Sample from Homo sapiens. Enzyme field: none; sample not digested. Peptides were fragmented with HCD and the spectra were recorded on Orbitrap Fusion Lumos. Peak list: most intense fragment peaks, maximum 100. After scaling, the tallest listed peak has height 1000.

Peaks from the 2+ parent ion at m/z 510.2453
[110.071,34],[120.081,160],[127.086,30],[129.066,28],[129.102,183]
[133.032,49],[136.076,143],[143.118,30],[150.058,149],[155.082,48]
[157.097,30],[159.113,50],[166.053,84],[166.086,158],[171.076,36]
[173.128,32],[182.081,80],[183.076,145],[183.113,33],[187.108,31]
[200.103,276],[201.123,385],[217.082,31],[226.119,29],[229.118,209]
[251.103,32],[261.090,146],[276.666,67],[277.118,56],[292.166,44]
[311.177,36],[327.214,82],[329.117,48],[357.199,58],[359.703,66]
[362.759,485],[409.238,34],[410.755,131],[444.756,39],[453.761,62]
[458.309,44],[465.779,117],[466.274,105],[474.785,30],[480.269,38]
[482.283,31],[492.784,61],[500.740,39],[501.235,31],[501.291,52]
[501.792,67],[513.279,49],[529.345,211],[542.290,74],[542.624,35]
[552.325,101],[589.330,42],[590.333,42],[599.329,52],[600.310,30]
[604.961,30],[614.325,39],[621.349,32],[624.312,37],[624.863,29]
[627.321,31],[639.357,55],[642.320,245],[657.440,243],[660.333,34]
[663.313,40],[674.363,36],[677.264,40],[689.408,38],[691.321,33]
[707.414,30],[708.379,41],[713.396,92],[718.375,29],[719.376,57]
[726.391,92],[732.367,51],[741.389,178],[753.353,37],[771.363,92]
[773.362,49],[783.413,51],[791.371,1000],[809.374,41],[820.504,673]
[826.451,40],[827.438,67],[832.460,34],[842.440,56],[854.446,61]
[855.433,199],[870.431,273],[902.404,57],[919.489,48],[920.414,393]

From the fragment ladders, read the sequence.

In neutral form, the 2+ precursor at m/z 510.2453 has a mass of 1018.476 Da.

y series | from C-terminus | start H2O + H+ (19.018):
y1 150.058: +131.040 = M
y 663.313: +513.255 = unidentified residues
y 791.371: +128.058 = a mass that would fit Q, or A + G
y 920.414: +129.043 = E
The whole peptide (MH+) lies 99.07 above the last y ion, matching V

The b series goes from the N-terminus, and its starting value is a proton (1.007):
b2 229.118: +228.111 = a mass that would fit D + L/I, or E + V, or M + P
b 513.279: +284.161 = a mass that would fit Q + R
b 642.320: +129.041 = E
b 741.389: +99.069 = V
b 870.431: +129.042 = E
Taking water and the last b ion from MH+ leaves 131.04 = M

b 513.279 plus y 663.313 differs from the neutral mass plus two protons by 156.10 = R

Sequence with mass gaps: VE<128.058>REVEM.

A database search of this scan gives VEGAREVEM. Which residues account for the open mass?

GA accounts for the 128.058 gap (calc. 128.059).
Its calculated mass is 1018.475 Da, and the precursor gives 1018.476.

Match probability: 99%
Ion assignments:
y1 150.058
a2 201.123
b2 229.118
y2-18 261.090
precursor-18(2+) 501.235
b5 513.279
a6 614.325
b6-18 624.312
b6 642.320
y5 663.313
a7 713.396
b7 741.389
y7-18 773.362
y7 791.371
a8 842.440
b8 870.431
y8-18 902.404
y8 920.414